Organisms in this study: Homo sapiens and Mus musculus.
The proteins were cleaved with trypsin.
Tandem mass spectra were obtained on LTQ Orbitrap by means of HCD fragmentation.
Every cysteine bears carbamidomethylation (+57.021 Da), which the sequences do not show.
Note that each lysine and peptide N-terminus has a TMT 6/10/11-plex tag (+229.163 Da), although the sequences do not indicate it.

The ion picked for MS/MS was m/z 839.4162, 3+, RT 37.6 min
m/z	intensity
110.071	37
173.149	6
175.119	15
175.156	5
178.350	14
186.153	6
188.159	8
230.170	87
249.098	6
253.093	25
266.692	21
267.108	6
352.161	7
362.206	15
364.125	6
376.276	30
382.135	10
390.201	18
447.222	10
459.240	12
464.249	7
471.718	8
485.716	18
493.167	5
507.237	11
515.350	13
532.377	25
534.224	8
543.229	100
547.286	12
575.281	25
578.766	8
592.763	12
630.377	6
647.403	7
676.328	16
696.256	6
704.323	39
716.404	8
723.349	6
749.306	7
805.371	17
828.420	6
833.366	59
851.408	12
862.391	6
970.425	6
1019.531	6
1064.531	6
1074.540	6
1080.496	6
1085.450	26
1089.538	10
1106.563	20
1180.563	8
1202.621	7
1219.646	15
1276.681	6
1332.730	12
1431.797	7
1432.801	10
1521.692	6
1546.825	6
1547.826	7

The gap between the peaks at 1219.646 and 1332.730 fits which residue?
The gap is 113.084, which matches leucine or isoleucine (L/I), residue mass 113.084.

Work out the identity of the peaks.
110.071: Imm-H; 230.170: whole tag; 249.098: int EH-H2O; 253.093: int HD; 266.692: y(2) 2+; 267.108: int EH; 352.161: int HDV; 362.206: a(1); 364.125: int EHD-H2O; 376.276: y(1); 382.135: int EHD; 390.201: b(1); 447.222: b(2); 485.716: b(6) 2+; 515.350: y(2)-NH3; 532.377: y(2); 534.224: b(7)-H2O 2+; 543.229: b(7) 2+; 547.286: a(3); 575.281: b(3); 592.763: b(8) 2+; 630.377: y(3)-NH3; 647.403: y(3); 676.328: a(4); 704.323: b(4); 716.404: y(10) 2+; 805.371: a(5); 833.366: b(5); 862.391: b(13)-NH3 2+; 970.425: b(6); 1019.531: y(6); 1085.450: b(7); 1089.538: y(7)-NH3; 1106.563: y(7); 1202.621: y(8)-NH3; 1219.646: y(8); 1332.730: y(9); 1431.797: y(10); 1432.801: y(10) 13C; 1546.825: y(11); 1547.826: y(11) 13C

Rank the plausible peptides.
CGQEEHDVLLSNEEDRK - secure, 99%

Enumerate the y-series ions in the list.
y1, y2, y3, y6, y7, y8, y9, y10 and y11.